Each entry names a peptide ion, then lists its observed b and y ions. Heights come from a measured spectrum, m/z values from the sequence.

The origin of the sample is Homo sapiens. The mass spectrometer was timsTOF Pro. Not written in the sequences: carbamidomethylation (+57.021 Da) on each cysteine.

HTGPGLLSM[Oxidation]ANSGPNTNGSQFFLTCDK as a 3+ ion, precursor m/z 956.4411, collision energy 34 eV
523.22 : 701 = y4, 636.30 : 644 = y5, 709.32 : 765 = y12^2, 783.37 : 781 = y6, 814.87 : 411 = y14^2, 843.38 : 999 = y15^2,
905.41 : 701 = b19^2, 910.45 : 451 = b9, 930.44 : 596 = y7, 981.48 : 604 = b10, 1095.53 : 411 = b11, 1182.56 : 693 = b12,
1223.58 : 370 = b24^2, 1239.58 : 234 = b13

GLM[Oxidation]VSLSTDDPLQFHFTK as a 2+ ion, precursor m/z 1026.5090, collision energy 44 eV
248.16 : 544 = y2, 318.15 : 445 = b3, 395.23 : 999 = y3, 417.22 : 309 = b4, 504.25 : 680 = b5, 532.29 : 330 = y4,
617.33 : 471 = b6, 679.36 : 314 = y5, 704.36 : 220 = b7, 805.41 : 241 = b8, 920.44 : 314 = b9, 1017.55 : 309 = y8,
1035.47 : 523 = b10, 1132.58 : 235 = y9, 1247.61 : 120 = y10, 1348.65 : 492 = y11, 1435.69 : 277 = y12, 1635.80 : 110 = y14

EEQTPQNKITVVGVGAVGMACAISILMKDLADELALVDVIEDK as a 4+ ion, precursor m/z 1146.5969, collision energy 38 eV
391.18 : 791 = y3, 504.27 : 466 = y4, 684.36 : 766 = b12^2, 712.87 : 772 = b13^2, 718.36 : 490 = y6, 762.41 : 999 = b14^2,
790.92 : 729 = b15^2, 817.43 : 484 = y7, 826.44 : 889 = b16^2, 875.97 : 478 = b17^2, 904.48 : 502 = b18^2, 930.51 : 674 = y8,
1001.55 : 460 = y9, 1121.05 : 67 = b22^2

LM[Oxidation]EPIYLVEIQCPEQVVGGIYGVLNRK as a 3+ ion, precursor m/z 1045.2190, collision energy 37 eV
261.13 : 706 = b2, 303.21 : 906 = y2, 390.17 : 992 = b3, 588.35 : 485 = y11^2, 600.31 : 407 = b5, 763.37 : 285 = b6,
814.96 : 621 = y15^2, 849.49 : 257 = y7, 876.45 : 635 = b7, 894.97 : 999 = y16^2, 959.00 : 892 = y17^2, 962.58 : 64 = y8,
975.52 : 614 = b8, 1015.55 : 614 = y18^2, 1129.60 : 728 = y20^2, 1175.69 : 435 = y11, 1217.65 : 614 = b10

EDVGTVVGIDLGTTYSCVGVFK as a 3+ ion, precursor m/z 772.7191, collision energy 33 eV
245.08 : 999 = b2, 344.15 : 919 = b3, 393.25 : 745 = y3, 401.17 : 595 = b4, 530.76 : 436 = y9^2, 549.34 : 777 = y5,
601.28 : 824 = b6, 666.34 : 824 = y12^2, 700.35 : 516 = b7, 709.37 : 642 = y6, 796.40 : 769 = y7, 808.90 : 999 = y15^2,
870.46 : 71 = b9, 959.47 : 516 = y8, 985.48 : 270 = b10, 1060.51 : 476 = y9, 1218.58 : 254 = y11

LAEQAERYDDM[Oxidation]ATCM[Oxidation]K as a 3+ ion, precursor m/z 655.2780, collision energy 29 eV
278.12 : 791 = y4^2, 314.17 : 731 = b3, 387.15 : 975 = y6^2, 442.23 : 321 = b4, 454.18 : 464 = y3, 513.27 : 719 = b5,
538.75 : 523 = b9^2, 555.23 : 166 = y4, 596.27 : 458 = b10^2, 626.26 : 553 = y5, 642.31 : 387 = b6, 661.76 : 559 = y10^2,
669.79 : 416 = b11^2, 726.28 : 494 = y11^2, 761.80 : 589 = y12^2, 773.30 : 874 = y6, 825.83 : 761 = y13^2, 888.33 : 190 = y7,
890.35 : 999 = y14^2, 909.36 : 743 = b15^2, 925.87 : 291 = y15^2, 961.47 : 250 = b8

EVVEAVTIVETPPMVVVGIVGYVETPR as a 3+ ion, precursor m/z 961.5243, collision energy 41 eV
328.19 : 364 = b3, 457.23 : 533 = b4, 502.26 : 466 = y4, 528.27 : 567 = b5, 601.33 : 474 = y5, 627.33 : 999 = b6,
764.39 : 398 = y6, 821.42 : 796 = y7, 920.48 : 279 = y8, 940.53 : 686 = b9, 1033.57 : 93 = y9, 1090.59 : 93 = y10,
1170.63 : 542 = b11, 1288.73 : 390 = y12

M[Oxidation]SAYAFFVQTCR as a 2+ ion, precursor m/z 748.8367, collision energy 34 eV
306.11 : 467 = b3, 335.15 : 445 = y2, 436.20 : 310 = y3, 540.21 : 348 = b5, 564.26 : 945 = y4, 663.32 : 614 = y5,
687.28 : 386 = b6, 810.39 : 999 = y6, 834.35 : 217 = b7, 957.46 : 261 = y7, 1028.50 : 679 = y8, 1191.56 : 157 = y9

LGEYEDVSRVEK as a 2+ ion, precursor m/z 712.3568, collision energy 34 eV
300.16 : 851 = b3, 592.26 : 78 = b5, 618.36 : 530 = y5, 717.43 : 599 = y6, 832.45 : 660 = y7, 961.49 : 999 = y8,
1277.60 : 582 = b11

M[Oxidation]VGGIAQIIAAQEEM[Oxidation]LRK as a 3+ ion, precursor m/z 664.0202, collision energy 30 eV
247.11 : 974 = b2, 361.15 : 593 = b4, 475.24 : 728 = y7^2, 545.28 : 728 = b6, 546.28 : 279 = y9^2, 563.33 : 203 = y4,
602.82 : 610 = y10^2, 659.36 : 787 = y11^2, 673.33 : 889 = b7, 692.38 : 542 = y5, 723.39 : 576 = y12^2, 758.91 : 567 = y13^2,
786.42 : 237 = b8, 843.96 : 838 = y15^2, 872.47 : 787 = y16^2, 922.01 : 872 = y17^2, 949.48 : 381 = y7, 970.54 : 652 = b10,
1020.51 : 423 = y8, 1091.55 : 457 = y9, 1204.64 : 999 = y10